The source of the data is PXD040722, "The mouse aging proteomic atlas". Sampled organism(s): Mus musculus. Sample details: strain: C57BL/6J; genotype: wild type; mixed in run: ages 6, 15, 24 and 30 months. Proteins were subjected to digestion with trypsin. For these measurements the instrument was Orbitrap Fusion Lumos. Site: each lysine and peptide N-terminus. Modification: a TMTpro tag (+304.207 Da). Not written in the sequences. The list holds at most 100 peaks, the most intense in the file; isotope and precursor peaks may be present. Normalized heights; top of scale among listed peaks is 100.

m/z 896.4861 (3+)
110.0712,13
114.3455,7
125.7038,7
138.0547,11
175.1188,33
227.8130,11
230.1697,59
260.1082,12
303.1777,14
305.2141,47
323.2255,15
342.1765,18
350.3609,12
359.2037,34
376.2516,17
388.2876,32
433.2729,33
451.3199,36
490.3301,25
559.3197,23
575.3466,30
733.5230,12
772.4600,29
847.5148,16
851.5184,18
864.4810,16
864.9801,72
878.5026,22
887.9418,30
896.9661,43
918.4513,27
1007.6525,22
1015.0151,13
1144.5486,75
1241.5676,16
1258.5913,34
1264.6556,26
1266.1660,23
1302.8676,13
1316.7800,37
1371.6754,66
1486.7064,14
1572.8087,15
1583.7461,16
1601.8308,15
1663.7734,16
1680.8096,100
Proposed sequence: QAAKPPDLNPETEESIPSR, 0.99
Molecular formula: C104[13C]14H193N27[15N]4O39 | Mass error: -2.2 ppm | Intensity explained: 52% | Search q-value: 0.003 | From protein: Histone-lysine N-methyltransferase 2A (Kmt2a, P55200) | Neutral mass: 2686.436 Da | Order not shown by the fragments: P10-E11, T12-E14, S15-I16, P17-S18
Peak assignments:
- 1680.81: y15
- 1144.55: y10
- 1371.68: y12
- 305.21: cleaved tag
- 1316.78: b7
- 359.20: y3
- 1258.59: y11
- 433.27: b1
- 175.12: y1
- 575.35: b3
- 772.46: b9^2
- 918.45: y8
- 559.32: y5
- 1007.65: b4
- 342.18: y3-NH3
- 1663.77: y15-NH3
- 1583.75: y14
- 1241.57: y11-NH3
- 1486.71: y13